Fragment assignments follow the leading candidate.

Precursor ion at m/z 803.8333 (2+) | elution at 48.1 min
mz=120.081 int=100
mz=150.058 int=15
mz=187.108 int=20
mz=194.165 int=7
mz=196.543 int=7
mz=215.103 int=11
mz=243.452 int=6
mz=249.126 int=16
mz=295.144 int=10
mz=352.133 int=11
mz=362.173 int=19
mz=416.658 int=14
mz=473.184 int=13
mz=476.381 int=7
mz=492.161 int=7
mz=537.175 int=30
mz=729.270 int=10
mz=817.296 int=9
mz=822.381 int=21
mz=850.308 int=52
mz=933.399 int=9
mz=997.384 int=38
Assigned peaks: y1 +M 150.06, y2 +V 249.13, b5 537.18, b8 +PSE 850.31, b9 +F 997.38, b5-CH4SO 473.18, int(VD-CO) 187.11, int(VD) 215.10, int(FF) 295.14, int(FVD) 362.17, F immonium 120.08
Top hit: M[Oxidation]AM[Oxidation]GNPSEFFVDVM
Estimated probability: 0.90
Alternatives: n/a
Chemical formula: C69H103N15O23S3 | Calculated monoisotopic mass: 1605.6513 Da | Explained intensity: 75% | Backbone bonds with an ion: 5 of 13 | Order taken from the database: M1-N5, P6-E8, F10-D12

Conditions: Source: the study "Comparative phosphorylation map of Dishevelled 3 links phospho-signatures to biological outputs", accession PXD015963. Biological source: Homo sapiens. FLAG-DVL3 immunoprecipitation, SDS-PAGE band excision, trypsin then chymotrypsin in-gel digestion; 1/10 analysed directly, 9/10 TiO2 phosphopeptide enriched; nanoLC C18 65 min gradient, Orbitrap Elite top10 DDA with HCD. Experimental condition: strain: HEK293T; material: cells, anti-FLAG immunoprecipitate (DVL3 gel band); genotype: FLAG-DVL3 overexpression; treatment: PLK1 co-expression; extract: unenriched digest. enzyme=trypsin. Fragment spectra were generated by HCD and measured on LTQ Orbitrap Elite.